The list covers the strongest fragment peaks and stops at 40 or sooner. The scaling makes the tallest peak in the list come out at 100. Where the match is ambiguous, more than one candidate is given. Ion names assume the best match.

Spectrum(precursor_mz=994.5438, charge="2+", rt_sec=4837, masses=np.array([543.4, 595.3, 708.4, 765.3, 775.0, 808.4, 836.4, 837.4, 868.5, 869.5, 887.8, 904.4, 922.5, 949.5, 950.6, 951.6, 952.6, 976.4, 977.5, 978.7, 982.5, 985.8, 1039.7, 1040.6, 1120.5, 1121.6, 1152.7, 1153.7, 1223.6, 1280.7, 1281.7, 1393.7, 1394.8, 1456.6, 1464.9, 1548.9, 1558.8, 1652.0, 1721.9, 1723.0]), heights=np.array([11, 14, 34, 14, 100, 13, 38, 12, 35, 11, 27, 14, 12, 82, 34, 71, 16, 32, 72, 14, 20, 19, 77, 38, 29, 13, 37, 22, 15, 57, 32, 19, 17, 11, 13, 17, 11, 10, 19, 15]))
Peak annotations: 949.5 -> b10; 1039.7 -> y10; 1280.7 -> y13; 1040.6 -> y10 M+1; 836.4 -> b9; 1152.7 -> y11; 868.5 -> y8; 708.4 -> b7; 950.6 -> b10 M+1; 1281.7 -> y13 M+1; 1120.5 -> b12; 1153.7 -> y11 M+1; 982.5 -> y9; 1721.9 -> y18; 985.8 -> prec-H2O 2+; 1393.7 -> y14; 1394.8 -> y14 M+1; 1723.0 -> y18 M+1; 1223.6 -> y12; 765.3 -> b8; 595.3 -> b6; 1464.9 -> y15; 808.4 -> a9 or b17 2+; 1121.6 -> b12 M+1; 837.4 -> b9 M+1; 869.5 -> y8 M+1; 543.4 -> y5; 1558.8 -> b16
Assignment: HEAGEALGAIGNPEVLGLLK
Confidence: very strong
Mods: none
Elemental formula: C88H146N24O28
Theoretical neutral mass: 1987.0738 Da
Error: -0.4 ppm
Explained intensity: 65%
Backbone bonds with an ion: 11 of 19
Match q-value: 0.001
Protein match: Deoxyhypusine hydroxylase (Dohh, Q99LN9)
Neutral mass: 1987.073 Da

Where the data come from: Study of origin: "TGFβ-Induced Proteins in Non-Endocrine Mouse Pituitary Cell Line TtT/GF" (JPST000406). The sample was prepared from Mus musculus. Sample details: strain: TtT/GF; material: cultured cells; silac mix: vehicle (light) and SB431542 TGFβ receptor I inhibitor (heavy); fraction: fraction 4. The proteins underwent trypsin digestion. The peptides were measured on LTQ Orbitrap. Fragment m/z values are accurate only to about 0.5.